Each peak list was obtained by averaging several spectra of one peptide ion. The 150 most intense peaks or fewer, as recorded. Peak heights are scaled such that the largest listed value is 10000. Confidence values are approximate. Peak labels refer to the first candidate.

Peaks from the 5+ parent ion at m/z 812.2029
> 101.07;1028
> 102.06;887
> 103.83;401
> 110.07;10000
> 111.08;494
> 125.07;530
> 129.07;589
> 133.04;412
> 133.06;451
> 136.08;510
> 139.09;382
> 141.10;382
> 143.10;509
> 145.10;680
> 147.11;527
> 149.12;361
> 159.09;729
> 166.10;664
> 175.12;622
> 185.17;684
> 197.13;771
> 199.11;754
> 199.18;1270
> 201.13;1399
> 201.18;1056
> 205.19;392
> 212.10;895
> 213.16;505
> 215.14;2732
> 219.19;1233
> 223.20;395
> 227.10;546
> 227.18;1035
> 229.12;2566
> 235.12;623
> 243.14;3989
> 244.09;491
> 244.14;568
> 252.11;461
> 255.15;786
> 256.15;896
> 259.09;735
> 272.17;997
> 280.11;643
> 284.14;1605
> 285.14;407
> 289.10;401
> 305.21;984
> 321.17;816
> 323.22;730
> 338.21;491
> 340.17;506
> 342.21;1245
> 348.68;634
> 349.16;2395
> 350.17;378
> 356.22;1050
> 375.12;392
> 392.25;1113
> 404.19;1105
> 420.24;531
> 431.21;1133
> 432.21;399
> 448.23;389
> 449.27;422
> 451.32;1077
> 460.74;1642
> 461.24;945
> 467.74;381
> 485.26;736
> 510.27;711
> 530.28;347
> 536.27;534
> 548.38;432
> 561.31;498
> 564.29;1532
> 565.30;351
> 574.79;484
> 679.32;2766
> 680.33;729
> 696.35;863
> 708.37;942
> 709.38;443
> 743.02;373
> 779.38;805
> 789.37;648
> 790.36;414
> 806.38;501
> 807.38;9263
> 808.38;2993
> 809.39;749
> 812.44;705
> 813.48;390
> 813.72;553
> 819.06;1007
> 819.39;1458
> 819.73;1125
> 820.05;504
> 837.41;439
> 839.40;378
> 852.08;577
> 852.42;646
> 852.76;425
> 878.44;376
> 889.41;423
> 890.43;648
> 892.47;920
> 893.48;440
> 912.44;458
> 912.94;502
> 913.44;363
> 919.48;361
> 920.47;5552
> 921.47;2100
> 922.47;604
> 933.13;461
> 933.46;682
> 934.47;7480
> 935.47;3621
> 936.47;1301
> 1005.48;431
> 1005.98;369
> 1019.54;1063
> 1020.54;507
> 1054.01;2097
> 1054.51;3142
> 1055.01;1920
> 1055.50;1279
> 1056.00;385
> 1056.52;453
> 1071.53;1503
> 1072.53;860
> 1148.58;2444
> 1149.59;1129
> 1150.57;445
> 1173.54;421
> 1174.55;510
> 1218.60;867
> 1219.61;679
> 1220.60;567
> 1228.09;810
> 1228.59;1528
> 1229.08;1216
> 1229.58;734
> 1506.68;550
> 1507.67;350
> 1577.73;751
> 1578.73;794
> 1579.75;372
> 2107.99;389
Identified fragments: y1 +R = 175.12, y2 +P = 272.17, y5 +TST = 561.31, y6 +F = 708.37, y7 +E = 837.41, y8 +P = 934.47, y8^2+ = 467.74, y9 +H = 1071.53, y9^2+ = 536.27, y10 +F = 1218.60, y12 +C(cam)Q = 1506.68, y13 +A = 1577.73, y13^2+ = 789.37, y15^2+ +FV = 912.44, y16^2+ +W = 1005.48, y17^2+ +P = 1054.01, y20^2+ +PNH = 1228.09, y20^3+ = 819.06, y21^3+ +V = 852.08, b1 +(itraq8)-S = 392.25, b2 +G = 449.27, b3 +D = 564.29, b4 +D = 679.32, b5 +Q = 807.38, b6 +L = 920.47, b7 +V = 1019.54, b8 +E = 1148.58, y2-NH3 = 255.15, y9-NH3 = 1054.51, a5 = 779.38, a6 = 892.47, internal-LV-CO = 185.17, internal-VP = 197.13, internal-TP = 199.11, internal-II-CO = 199.18, internal-VE-CO = 201.13, internal-PN = 212.10, internal-LV = 213.16, internal-EI-CO = 215.14, internal-PE = 227.10, internal-II = 227.18, internal-VE = 229.12, internal-HP = 235.12, internal-EI = 243.14, internal-DQ = 244.09, internal-NH = 252.11, internal-PW-CO = 256.15, internal-PW = 284.14, internal-FH = 285.14, internal-C(cam)Q = 289.10, internal-EII-H2O = 338.21, internal-LVE = 342.21, internal-PNH = 349.16, internal-EII = 356.22, internal-PWF = 431.21, internal-VPNH = 448.23, internal-EIIE = 485.26, internal-PWFV = 530.28, imm. Q = 101.07, imm. E = 102.06, imm. H = 110.07, imm. C(cam) = 133.04, imm. W = 159.09, tag ion = 305.21, imm. H M+1 = 111.08, internal-EI M+1 = 244.14, internal-PNH M+1 = 350.17, internal-PWF M+1 = 432.21, b3 M+1 = 565.30, b4 M+1 = 680.33, y6 M+1 = 709.38, b5 M+1 = 808.38, b5 M+2 = 809.39, y20^3+ M+1 = 819.39, y20^3+ M+2 = 819.73, y20^3+ M+3 = 820.05, y21^3+ M+1 = 852.42, y21^3+ M+2 = 852.76, a6 M+1 = 893.48, y15^2+ M+1 = 912.94, y15^2+ M+2 = 913.44, b6 M+1 = 921.47, b6 M+2 = 922.47, y8 M+1 = 935.47, y8 M+2 = 936.47, y16^2+ M+1 = 1005.98, b7 M+1 = 1020.54, y9-NH3 M+1 = 1055.50, y9-NH3 M+2 = 1056.52, y9 M+1 = 1072.53, b8 M+1 = 1149.59, b8 M+2 = 1150.57, y10 M+1 = 1219.61, y10 M+2 = 1220.60, y20^2+ M+1 = 1228.59, y20^2+ M+2 = 1229.08, y20^2+ M+3 = 1229.58, y12 M+1 = 1507.67, y13 M+1 = 1578.73, y13 M+2 = 1579.75
Suggested sequence: (itraq8)-SGDDQLVEIIEVPNHPWFVAC(cam)QFHPEFTSTPR, probability 0.99
Mods: an iTRAQ 8-plex tag on the N-terminus and carbamidomethylation on C21 | Matched intensity: 80% | Bond coverage: 23 of 31 | From protein: CTP synthase (pyrG, P0A7E5) | Location: 492-523 | Species: Escherichia coli | Residues the ladder does not order: I9-E11, P13-H15, F18-V19, C21-Q22, T28-T30

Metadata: The material is from Escherichia coli. Fragmentation | HCD.